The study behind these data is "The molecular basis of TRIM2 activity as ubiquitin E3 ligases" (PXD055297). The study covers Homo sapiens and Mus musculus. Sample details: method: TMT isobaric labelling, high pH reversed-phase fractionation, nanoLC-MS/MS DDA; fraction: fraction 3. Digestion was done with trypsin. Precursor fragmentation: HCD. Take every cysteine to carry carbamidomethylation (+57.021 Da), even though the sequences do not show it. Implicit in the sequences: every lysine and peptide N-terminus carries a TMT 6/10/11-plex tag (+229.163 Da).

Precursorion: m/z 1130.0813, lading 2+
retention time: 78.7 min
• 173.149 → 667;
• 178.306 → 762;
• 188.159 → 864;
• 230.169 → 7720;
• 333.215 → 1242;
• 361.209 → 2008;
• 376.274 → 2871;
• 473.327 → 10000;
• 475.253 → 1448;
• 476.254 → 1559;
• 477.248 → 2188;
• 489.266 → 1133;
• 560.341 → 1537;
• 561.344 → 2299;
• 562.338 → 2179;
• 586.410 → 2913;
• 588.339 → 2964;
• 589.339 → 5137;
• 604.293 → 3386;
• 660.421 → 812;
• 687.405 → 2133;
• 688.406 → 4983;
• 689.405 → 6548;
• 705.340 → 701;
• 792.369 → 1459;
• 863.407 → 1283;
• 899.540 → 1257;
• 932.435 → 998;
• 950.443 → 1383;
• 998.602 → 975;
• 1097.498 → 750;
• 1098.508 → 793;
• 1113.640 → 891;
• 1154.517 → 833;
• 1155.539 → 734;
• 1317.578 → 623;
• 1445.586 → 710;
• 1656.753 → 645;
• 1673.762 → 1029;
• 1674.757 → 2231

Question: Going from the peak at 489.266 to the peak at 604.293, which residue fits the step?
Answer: The distance between the peaks is 115.027, which fits the residue mass of aspartate (D), 115.027.

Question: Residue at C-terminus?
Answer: That is lysine (K).

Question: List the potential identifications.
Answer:
1) MQDTSASFGYQLDLPK, 90%

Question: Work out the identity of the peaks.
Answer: y2 at 473.327; tag ion at 230.169; b3 at 604.293; y3 at 586.410; y1 at 376.274; b1 at 361.209; b5 at 792.369; b7 at 950.443; b6 at 863.407; a1 at 333.215; b2 at 489.266; b13 at 1673.762; b7-H2O at 932.435; b9 at 1154.517; b8 iso1 at 1098.508; b8 at 1097.498; b4 at 705.340; b13-NH3 at 1656.753; b10 at 1317.578

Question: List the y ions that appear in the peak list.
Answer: y1, y2 and y3.